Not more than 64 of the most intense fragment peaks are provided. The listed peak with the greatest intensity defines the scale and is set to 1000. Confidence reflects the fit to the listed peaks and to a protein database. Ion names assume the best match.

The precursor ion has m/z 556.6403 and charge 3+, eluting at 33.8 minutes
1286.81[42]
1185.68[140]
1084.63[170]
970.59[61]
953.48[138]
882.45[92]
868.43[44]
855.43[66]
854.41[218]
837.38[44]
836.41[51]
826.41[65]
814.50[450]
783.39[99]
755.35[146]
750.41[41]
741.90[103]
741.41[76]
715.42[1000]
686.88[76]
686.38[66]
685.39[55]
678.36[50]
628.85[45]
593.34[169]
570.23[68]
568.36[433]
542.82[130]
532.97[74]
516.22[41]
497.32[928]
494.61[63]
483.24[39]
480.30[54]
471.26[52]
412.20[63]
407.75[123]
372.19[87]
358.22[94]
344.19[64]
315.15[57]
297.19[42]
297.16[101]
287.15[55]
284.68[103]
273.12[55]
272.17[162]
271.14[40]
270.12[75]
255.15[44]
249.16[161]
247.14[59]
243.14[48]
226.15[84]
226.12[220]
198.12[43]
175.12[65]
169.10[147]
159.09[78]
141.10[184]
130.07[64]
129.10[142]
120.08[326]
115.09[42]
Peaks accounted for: 175.12 is y1+; 272.17 is y2+; 497.32 is y4+; 249.16 is y4++; 568.36 is y5+; 284.68 is y5++; 715.42 is y6+; 358.22 is y6++; 814.50 is y7+; 407.75 is y7++; 970.59 is y9+; 1084.63 is y11+; 542.82 is y11++; 1185.68 is y12+; 593.34 is y12++; 686.38 is y13++; 750.41 is y14++; 532.97 is y15+++; 169.10 is b2+; 297.16 is b3+; 483.24 is b4+; 755.35 is b8+; 854.41 is b9+; 953.48 is b10+; 255.15 is y2-NH3+; 480.30 is y4-NH3+; 741.41 is y14-H2O++; 741.90 is y14-NH3++; 836.41 is b9-H2O+; 837.38 is b9-NH3+; 141.10 is a2+; 198.12 is internal-PQ-CO; 226.12 is internal-PQ; 226.15 is internal-PK; 247.14 is internal-VF; 271.14 is internal-GGGV; 273.12 is internal-TGGG; 287.15 is internal-QW-CO; 315.15 is internal-QW; 412.20 is internal-PQW; 120.08 is immonium F; 159.09 is immonium W; 686.88 is y13++ iso1
Rank 1: APQWTGGGVVFAPKPR 99%
Chemical formula: C78H118N22O19; Calculated monoisotopic mass: 1666.8944 Da; Cleavages seen: 13 of 15; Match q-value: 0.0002; Organism: Anaerostipes caccae; Order taken from the database: P13-K14

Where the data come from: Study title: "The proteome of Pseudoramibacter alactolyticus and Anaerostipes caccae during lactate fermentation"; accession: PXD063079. Species in the dataset: Anaerostipes caccae and Pseudoramibacter alactolyticus. The sample: material: cells; time: mid-exponential phase. Proteolysis: trypsin. Mass spectrometer Q Exactive, fragmentation HCD.